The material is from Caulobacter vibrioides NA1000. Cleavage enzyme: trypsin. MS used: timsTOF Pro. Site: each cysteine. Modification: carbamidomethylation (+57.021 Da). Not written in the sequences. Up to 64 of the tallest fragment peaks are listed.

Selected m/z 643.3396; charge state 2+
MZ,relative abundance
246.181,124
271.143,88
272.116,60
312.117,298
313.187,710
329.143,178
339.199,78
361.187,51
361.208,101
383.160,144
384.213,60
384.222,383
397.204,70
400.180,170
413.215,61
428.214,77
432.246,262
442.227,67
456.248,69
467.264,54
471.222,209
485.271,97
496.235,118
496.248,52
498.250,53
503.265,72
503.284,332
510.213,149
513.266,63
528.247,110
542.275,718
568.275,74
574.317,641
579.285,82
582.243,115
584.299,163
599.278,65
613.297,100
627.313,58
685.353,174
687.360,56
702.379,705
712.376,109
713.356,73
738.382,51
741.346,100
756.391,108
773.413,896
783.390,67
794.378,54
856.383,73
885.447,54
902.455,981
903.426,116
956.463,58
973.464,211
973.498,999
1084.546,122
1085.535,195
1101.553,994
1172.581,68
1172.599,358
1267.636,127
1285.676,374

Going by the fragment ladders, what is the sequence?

The precursor ion at m/z 643.3396 carries charge 2+, so its neutral mass is 1284.665 Da.

y series, read from the C-terminus, beginning at water plus a proton (19.018):
y2 246.181: +227.163 = a gap that could be K + V
y3 361.208: +115.027 = D
y4 432.246: +71.038 = A
y5 503.284: +71.038 = A
y6 574.317: +71.033 = A
y7 702.379: +128.062 = Q
y8 773.413: +71.034 = A
y9 902.455: +129.042 = E
y10 973.498: +71.043 = A
y11 1101.553: +128.055 = Q
y12 1172.599: +71.046 = A
Step from the final y ion to the whole peptide (MH+): 113.07 = L/I

Here is the b series, read from the N-terminus and starting from a proton (1.007):
b? 313.187: +312.180 = an unread stretch
b? 384.222: +71.035 = A
b? 513.266: +129.044 = E
b? 584.299: +71.033 = A
b? 783.390: +199.091 = a gap that could be A + Q

Together the steps give LAQAEAQAAAD[gap 227.163], with each open stretch written as its mass. I and L are not distinguished.

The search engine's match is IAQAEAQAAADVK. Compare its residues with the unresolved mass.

227.163 = VK (calculated 227.163)
Peptide mass: 1284.667 Da (calculated).

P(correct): 99%
Matched peaks:
mz,ion
246.181,y_2
313.187,b_3
329.143,int. QAE
361.208,y_3
384.222,b_4
400.180,int. AQAE
432.246,y_4
485.271,y_5-H2O
496.235,b_5-NH3
503.284,y_5
513.266,b_5
542.275,y_11-H2O++
574.317,y_6
584.299,b_6
685.353,y_7-NH3
702.379,y_7
756.391,y_8-NH3
773.413,y_8
783.390,b_8
902.455,y_9
956.463,y_10-NH3
973.498,y_10
1101.553,y_11
1172.599,y_12
1285.676,precursor